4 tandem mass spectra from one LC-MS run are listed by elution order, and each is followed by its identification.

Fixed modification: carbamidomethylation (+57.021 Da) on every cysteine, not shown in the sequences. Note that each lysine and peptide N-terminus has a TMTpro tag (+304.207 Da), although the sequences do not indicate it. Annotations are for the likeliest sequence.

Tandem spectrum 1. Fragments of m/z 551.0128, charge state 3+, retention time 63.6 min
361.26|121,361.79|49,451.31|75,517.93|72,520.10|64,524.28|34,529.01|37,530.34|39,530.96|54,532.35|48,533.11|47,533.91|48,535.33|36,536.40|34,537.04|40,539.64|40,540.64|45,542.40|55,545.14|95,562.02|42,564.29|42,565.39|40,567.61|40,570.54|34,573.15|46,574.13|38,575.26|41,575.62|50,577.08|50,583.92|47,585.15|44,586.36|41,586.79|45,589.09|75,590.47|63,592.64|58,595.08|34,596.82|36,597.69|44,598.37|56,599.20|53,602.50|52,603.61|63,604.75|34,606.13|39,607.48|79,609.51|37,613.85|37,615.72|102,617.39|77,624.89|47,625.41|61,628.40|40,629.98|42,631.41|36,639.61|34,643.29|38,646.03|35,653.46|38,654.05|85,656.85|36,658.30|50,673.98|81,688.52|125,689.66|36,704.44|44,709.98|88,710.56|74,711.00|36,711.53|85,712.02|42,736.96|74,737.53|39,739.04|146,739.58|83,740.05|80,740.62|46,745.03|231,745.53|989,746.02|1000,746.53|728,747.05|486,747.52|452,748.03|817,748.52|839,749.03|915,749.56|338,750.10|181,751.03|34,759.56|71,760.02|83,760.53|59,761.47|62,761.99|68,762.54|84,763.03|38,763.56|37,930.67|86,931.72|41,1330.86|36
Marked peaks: 607.48 -> y2 +KR | 361.26 -> y3^2+ +N | 617.39 -> b4 | 688.52 -> b5 +A | 930.67 -> b7 +LE | 739.04 -> b9^2+ +NK | 545.14 -> parent-H2O^3+ | 689.66 -> b5 isotope | 931.72 -> b7 isotope
Assignment: GLAAALENKR
Confidence: high
Intensity explained: 7%
Neutral mass: 1650.017 Da
Order not fixed by the main ion series: G1-A4, L6-E7

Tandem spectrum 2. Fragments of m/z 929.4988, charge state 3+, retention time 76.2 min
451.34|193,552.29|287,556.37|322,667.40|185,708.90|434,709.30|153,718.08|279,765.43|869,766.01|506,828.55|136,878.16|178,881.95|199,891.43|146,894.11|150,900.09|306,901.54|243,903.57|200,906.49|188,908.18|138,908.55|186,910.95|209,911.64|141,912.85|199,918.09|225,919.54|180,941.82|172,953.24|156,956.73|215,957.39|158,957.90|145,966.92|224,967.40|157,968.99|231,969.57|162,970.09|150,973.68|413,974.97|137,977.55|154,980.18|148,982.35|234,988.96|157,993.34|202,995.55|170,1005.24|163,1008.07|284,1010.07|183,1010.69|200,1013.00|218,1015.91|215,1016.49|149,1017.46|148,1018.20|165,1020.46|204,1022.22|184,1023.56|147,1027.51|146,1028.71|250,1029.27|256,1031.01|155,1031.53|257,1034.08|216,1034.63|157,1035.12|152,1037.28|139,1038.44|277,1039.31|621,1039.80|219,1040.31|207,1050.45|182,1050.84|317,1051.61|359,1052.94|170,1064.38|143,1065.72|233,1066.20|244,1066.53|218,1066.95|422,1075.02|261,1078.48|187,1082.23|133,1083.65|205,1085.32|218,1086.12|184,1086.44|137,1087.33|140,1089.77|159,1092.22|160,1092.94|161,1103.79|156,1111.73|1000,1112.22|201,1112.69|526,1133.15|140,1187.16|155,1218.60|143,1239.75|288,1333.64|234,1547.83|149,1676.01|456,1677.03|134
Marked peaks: 451.34 -> y1 +K | 552.29 -> y2 +T | 828.55 -> y4 +YI | 1111.73 -> y7 +PGE | 556.37 -> y7^2+ | 1239.75 -> y8 +Q | 977.55 -> b8 | 1333.64 -> b11 +QEV | 667.40 -> b11^2+ | 718.08 -> b12^2+ +T | 1547.83 -> b13 +L | 1676.01 -> b14 +Q | 980.18 -> b17^2+ +PGE | 708.90 -> b12-H2O^2+ | 765.43 -> b13-H2O^2+ | 1677.03 -> b14 isotope
Assignment: QGASGGNTQEVTLQPGEYITK
Confidence: high
Intensity explained: 23%
Neutral mass: 2785.475 Da
Order not fixed by the main ion series: Q1-T8, Q9-V11, P15-E17, Y18-I19

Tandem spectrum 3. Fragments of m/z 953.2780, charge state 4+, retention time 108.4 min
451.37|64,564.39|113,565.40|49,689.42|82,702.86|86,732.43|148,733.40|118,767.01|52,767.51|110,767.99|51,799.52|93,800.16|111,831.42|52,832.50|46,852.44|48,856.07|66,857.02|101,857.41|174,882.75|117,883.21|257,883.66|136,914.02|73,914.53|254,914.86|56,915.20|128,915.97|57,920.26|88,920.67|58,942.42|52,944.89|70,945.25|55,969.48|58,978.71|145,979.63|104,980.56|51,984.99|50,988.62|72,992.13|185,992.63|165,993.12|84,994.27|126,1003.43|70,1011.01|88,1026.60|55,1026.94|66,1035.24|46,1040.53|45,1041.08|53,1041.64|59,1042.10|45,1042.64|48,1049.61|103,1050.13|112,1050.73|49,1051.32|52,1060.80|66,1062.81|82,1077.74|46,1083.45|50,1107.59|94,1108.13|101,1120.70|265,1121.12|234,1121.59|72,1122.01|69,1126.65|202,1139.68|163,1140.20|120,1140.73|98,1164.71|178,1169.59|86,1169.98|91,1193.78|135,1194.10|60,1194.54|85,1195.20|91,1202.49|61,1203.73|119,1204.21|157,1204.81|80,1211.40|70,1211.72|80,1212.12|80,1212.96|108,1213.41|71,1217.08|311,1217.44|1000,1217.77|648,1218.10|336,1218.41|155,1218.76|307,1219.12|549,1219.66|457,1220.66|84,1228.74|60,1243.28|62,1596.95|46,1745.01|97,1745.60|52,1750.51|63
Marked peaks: 732.43 -> y6 | 831.42 -> y7 +V | 978.71 -> y8 +F | 1164.71 -> y10 +GE | 1596.95 -> y11 +K | 992.13 -> y14^2+ +SWL | 1049.61 -> y15^2+ +D | 882.75 -> y17^3+ +KD | 1126.65 -> y24^3+ | 689.42 -> b4 | 852.44 -> b5 +Y | 857.41 -> b10^2+ | 994.27 -> b18^3+ | 1212.96 -> b24^3+ | 914.53 -> b11^2+ or y18-H2O^3+ | 1107.59 -> y9 or b14^2+ | 979.63 -> y8 isotope
Assignment: EVGVYEALKDDSWLKGEFVTTVQQR
Confidence: very high
Intensity explained: 18%
Neutral mass: 3809.083 Da
Order not fixed by the main ion series: V2-V4, E6-L8, K9-D10, S12-L14, G16-E17, T20-Q24

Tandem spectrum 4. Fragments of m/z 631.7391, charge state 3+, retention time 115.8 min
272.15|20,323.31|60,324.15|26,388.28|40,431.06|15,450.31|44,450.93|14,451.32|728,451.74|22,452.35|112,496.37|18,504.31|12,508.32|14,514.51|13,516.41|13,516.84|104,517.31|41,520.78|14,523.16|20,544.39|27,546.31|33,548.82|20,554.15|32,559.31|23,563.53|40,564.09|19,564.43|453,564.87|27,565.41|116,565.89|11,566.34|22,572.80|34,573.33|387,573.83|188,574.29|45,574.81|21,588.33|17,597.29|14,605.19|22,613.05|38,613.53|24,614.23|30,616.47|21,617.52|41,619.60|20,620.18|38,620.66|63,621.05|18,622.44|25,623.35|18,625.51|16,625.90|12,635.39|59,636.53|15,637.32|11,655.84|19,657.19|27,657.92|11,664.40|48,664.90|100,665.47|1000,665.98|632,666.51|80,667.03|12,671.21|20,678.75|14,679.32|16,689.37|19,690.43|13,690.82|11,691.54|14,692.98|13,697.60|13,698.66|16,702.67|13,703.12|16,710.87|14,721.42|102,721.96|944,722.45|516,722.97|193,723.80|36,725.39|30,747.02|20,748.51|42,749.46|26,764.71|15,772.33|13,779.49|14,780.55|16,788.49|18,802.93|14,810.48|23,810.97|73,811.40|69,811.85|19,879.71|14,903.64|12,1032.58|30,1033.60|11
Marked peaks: 451.32 -> y1 +K | 564.43 -> y2 +I | 635.39 -> y3 +A | 748.51 -> y4 +L | 1032.58 -> b7 | 516.84 -> b7^2+ | 573.33 -> b8^2+ +L | 665.47 -> b10^2+ +LA | 721.96 -> b11^2+ +I | 636.53 -> y3 isotope | 749.46 -> y4 isotope | 1033.60 -> b7 isotope
Assignment: GIITVDELLAIK
Confidence: high
Intensity explained: 49%
Neutral mass: 1892.195 Da
Order not fixed by the main ion series: G1-E7

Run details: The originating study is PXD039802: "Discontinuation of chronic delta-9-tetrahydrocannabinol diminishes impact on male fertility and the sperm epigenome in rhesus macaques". Species: Macaca mulatta. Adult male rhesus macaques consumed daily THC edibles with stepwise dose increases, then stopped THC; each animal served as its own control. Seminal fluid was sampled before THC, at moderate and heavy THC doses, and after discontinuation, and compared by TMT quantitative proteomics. Experimental condition: run type: fraction series; material: seminal fluid; mixed conditions: pre-THC, moderate THC, heavy THC and post-discontinuation samples plus pooled reference. enzyme=trypsin. The spectra were recorded on Orbitrap Fusion. Fragment m/z values are accurate only to about 0.5.